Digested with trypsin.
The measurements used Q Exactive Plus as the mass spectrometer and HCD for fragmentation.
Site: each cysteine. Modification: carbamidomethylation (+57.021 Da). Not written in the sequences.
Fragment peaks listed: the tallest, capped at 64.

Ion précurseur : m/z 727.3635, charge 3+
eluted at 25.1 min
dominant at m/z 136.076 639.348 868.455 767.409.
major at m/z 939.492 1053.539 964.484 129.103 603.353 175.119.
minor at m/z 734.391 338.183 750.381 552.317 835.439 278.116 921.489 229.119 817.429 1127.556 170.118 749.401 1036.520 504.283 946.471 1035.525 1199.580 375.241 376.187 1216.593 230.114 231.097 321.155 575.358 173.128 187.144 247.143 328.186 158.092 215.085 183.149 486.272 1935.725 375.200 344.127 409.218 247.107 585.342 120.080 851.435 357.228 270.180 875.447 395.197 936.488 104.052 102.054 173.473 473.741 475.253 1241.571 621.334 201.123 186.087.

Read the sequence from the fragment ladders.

The precursor, m/z 727.3635 with charge state 3+, has neutral mass 2179.069 Da.

Reading the y ions from the C-terminus, with water plus a proton (19.018) as the start:
y1 175.119: +156.101 = R
y2 338.183: +163.064 = Y
y 552.317: +214.134 = a gap that may be L/I + T (this step gives no order)
y 639.348: +87.031 = S
y 767.409: +128.061 = Q
y 868.455: +101.046 = T
y 939.492: +71.037 = A
y 1053.539: +114.047 = N
y 1216.593: +163.054 = Y
Intact peptide (MH+) less the final y ion: 963.48 = a gap of unknown composition

Beginning at a proton (1.007), read the b ions from the N-terminus:
b 375.241: +374.234 = a gap of unknown composition
b 504.283: +129.042 = E
b 603.353: +99.070 = V
b 734.391: +131.038 = M
b 835.439: +101.048 = T
b 964.484: +129.045 = E
b 1127.556: +163.072 = Y

So far the sequence reads [gap 374.234]EVMTEYNATQS[gap 214.134]YR, with masses in place of the unread parts.

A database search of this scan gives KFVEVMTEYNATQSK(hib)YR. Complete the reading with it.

Gap 374.234 -> KFV (374.232)
Gap 214.134 -> K(hib) (214.132)
Its calculated mass is 2179.062 Da, and the precursor gives 2179.069.

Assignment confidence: probable, 90%
Peak annotations:
- y1, 175.119
- y2, 338.183
- y3, 552.317
- y4, 639.348
- y5, 767.409
- y6, 868.455
- y7, 939.492
- y8, 1053.539
- y9, 1216.593
- b3, 375.241
- b4, 504.283
- b5, 603.353
- b6, 734.391
- b7, 835.439
- b8, 964.484
- b9, 1127.556
- y1-NH3, 158.092
- y2-NH3, 321.155
- y4-H2O, 621.334
- y5-H2O, 749.401
- y5-NH3, 750.381
- y5-H2O++, 375.200
- y6-NH3, 851.435
- y7-H2O, 921.489
- y8-H2O, 1035.525
- y8-NH3, 1036.520
- y9-NH3, 1199.580
- b3-H2O, 357.228
- b4-H2O, 486.272
- b5-H2O, 585.342
- b7-H2O, 817.429
- b7-H2O++, 409.218
- b8-H2O, 946.471
- b8-H2O++, 473.741
- a5, 575.358
- a8, 936.488
- internal-NA, 186.087
- internal-VE-CO, 201.123
- internal-VE, 229.119
- internal-TQ, 230.114
- internal-TE, 231.097
- internal-FV, 247.143
- internal-YN, 278.116
- internal-VEV, 328.186
- internal-FVE, 376.187
- immonium E, 102.054
- immonium M, 104.052
- immonium F, 120.080
- immonium Y, 136.076